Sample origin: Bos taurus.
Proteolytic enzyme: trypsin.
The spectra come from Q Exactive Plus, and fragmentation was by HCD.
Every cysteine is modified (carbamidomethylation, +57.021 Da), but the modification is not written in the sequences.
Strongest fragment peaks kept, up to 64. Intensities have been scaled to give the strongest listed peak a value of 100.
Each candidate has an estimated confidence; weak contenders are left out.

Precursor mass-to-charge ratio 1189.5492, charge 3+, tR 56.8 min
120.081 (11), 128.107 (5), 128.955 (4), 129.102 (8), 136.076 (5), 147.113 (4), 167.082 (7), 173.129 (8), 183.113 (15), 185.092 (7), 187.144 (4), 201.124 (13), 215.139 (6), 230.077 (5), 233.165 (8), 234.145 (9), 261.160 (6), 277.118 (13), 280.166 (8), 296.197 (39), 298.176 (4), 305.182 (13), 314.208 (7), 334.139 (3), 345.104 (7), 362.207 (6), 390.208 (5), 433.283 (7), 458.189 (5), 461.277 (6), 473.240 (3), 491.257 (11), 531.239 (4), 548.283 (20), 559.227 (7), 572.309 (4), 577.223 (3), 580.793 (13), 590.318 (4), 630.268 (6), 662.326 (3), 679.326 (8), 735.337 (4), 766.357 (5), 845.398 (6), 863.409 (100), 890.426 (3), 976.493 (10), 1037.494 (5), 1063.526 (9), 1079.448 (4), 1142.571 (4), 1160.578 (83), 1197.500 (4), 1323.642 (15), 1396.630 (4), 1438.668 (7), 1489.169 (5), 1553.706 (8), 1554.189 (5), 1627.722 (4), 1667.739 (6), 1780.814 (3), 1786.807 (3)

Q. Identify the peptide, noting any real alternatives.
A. {"VTLFEGENFQGCKFELNDDYPSLPSMGWASK": "99%"}

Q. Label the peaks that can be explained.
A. 120.081: Imm-F, 129.102: y1-H2O, 136.076: Imm-Y, 147.113: y1, 167.082: int. PS-H2O, 173.129: a2, 183.113: b2-H2O, 185.092: int. PS, 187.144: int. TL-CO, 201.124: b2, 215.139: int. TL, 230.077: int. ND, 233.165: int. LF-CO, 234.145: y2, 261.160: int. LF, 277.118: int. FE, 280.166: int. PSL-H2O, 296.197: b3-H2O, 298.176: int. PSL, 305.182: y3, 314.208: b3, 334.139: int. FEG, 345.104: int. NDD, 362.207: int. TLF, 433.283: a4, 458.189: int. LNDD, 461.277: b4, 491.257: y4, 548.283: y5, 572.309: b5-H2O, 580.793: y11++, 590.318: b5, 630.268: int. PSMGWA, 662.326: y12++, 679.326: y6, 766.357: y7, 845.398: y8-H2O, 863.409: y8, 890.426: b8, 976.493: y9, 1037.494: b9, 1063.526: y10, 1142.571: y11-H2O, 1160.578: y11, 1323.642: y12, 1438.668: y13, 1489.169: y26++, 1553.706: y14, 1667.739: y15, 1780.814: y16, 1786.807: b15

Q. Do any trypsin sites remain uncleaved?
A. Yes: after K13 (1 in all).

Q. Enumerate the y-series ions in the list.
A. y1, y2, y3, y4, y5, y6, y7, y8, y9, y10, y11, y12, y13, y14, y15, y16 and y26.